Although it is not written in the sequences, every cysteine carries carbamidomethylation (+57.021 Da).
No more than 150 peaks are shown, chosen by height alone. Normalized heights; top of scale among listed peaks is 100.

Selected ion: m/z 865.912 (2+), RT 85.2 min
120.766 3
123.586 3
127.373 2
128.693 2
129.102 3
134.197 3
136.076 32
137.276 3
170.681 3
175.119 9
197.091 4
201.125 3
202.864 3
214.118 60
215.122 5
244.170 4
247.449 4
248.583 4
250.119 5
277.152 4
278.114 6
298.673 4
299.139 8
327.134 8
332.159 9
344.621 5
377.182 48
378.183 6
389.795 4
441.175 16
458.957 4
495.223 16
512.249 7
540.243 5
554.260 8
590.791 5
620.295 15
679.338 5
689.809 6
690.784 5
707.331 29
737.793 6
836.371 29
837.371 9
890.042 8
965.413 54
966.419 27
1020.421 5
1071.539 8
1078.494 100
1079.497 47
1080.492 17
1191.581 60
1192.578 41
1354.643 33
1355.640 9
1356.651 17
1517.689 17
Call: VNYYILEESWCVR
Confidence in the match: almost certain
Modifications: only the fixed ones; Explained intensity: 81%; Cleavages seen: 9 of 12; From protein: Protein C-mannosyl-transferase DPY19L1 (DPY19L1, Q2PZI1); Observed mass: 1729.809 Da
Identified fragments: [(175.12, "y_1"), (620.30, "y_4"), (707.33, "y_5"), (836.37, "y_6"), (965.41, "y_7"), (1078.49, "y_8"), (1191.58, "y_9"), (1354.64, "y_10"), (214.12, "b_2"), (377.18, "b_3"), (540.24, "b_4"), (197.09, "b_2-NH3"), (512.25, "a_4"), (250.12, "internal-NY-CO"), (277.15, "internal-YI"), (278.11, "internal-NY"), (299.14, "internal-YY-CO"), (327.13, "internal-YY"), (441.18, "internal-NYY"), (554.26, "internal-NYYI"), (136.08, "Imm-Y"), (215.12, "b_2 isotope"), (378.18, "b_3 isotope"), (837.37, "y_6 isotope"), (966.42, "y_7 isotope"), (1079.50, "y_8 isotope"), (1080.49, "y_8 2nd isotope"), (1192.58, "y_9 isotope"), (1355.64, "y_10 isotope")]

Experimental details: Organism of origin: Homo sapiens. Affinity purification–mass spectrometry of EGFR was used to profile the phosphorylation, ubiquitination and interactome of wild-type and endocytosis-defective EGFR variants. Cells expressing each variant were left untreated or stimulated with EGF (at 37 °C or 4 °C) or the stress agent anisomycin, in triplicate, with parental cells as an immunoprecipitation background control. The enzyme used for digestion was trypsin. The fragmentation method was HCD.